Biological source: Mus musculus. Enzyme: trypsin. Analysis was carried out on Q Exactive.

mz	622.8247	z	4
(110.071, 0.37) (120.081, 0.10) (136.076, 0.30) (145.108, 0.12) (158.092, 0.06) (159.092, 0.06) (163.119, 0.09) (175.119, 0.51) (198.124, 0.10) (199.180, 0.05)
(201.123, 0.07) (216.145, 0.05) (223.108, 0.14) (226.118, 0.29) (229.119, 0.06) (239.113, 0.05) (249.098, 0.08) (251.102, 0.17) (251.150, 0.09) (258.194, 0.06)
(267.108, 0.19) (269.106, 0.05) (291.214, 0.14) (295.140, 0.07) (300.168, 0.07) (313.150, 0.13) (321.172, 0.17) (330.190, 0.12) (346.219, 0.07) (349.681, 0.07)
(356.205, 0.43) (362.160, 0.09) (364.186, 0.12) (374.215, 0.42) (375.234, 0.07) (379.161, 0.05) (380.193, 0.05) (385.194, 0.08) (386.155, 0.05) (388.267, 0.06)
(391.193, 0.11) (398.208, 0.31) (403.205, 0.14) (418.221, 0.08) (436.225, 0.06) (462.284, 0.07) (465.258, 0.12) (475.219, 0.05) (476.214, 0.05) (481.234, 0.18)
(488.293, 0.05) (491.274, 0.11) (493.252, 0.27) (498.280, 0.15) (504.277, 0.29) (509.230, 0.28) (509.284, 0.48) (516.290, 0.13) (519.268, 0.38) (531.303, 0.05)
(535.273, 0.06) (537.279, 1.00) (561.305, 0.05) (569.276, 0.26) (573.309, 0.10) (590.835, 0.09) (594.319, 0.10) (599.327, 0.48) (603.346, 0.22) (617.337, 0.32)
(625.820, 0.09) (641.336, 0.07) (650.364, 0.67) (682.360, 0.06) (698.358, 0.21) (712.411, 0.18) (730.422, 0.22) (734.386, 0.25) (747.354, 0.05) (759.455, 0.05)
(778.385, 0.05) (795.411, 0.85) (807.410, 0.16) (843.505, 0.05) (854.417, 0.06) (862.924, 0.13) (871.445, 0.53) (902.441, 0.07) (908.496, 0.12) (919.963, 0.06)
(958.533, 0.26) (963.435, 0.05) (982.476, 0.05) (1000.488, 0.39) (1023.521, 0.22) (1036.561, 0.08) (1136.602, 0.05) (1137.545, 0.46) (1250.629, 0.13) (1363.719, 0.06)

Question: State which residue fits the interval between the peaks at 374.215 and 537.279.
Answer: The step is 163.064; tyrosine (Y) has residue mass 163.063 and matches it.

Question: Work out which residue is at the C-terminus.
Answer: Residue: arginine (R).

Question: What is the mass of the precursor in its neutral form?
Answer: 2487.270 Da, found by subtracting 1.00728 from the m/z and multiplying the difference by 4.

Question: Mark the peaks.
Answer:
b4+	537.279
b5+	650.364
y7+	871.445
y1+	175.119
a4+	509.284
y9+	1137.545
b3-H2O+	356.205
b3+	374.215
y8+	1000.488
b4-H2O+	519.268
immonium H	110.071
immonium Y	136.076
PQ internal	226.118
y4+	504.277
y9++	569.276
y6+	734.386
y5+	603.346
HE internal	267.108
SY internal	251.102
y13++	807.410
SY-CO internal	223.108
y14-NH3++	862.924
PQS internal	313.150
y10+	1250.629
SYL internal	364.186
cleaved tag	145.108
y3+	391.193
PQ-CO internal	198.124
y10++	625.820
IH internal	251.150
HE-H2O internal	249.098
a3+	346.219
PQS-H2O internal	295.140
y15++	919.963
y7++	436.225
y1-NH3+	158.092
y11+	1363.719
y7-NH3+	854.417
y11++	682.360
HE-CO internal	239.113
b1+	216.145
IHE internal	380.193
QSY internal	379.161
PQSY internal	476.214
y8-H2O+	982.476
HM internal	269.106

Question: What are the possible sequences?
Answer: {"(itraq4)-AGTYLPQSYLIHEHMVITDR": "99%"}

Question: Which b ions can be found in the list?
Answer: b1, b3, b4 and b5.

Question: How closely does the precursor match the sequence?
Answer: With a calculated m/z of 622.8248, the error comes to -0.2 ppm.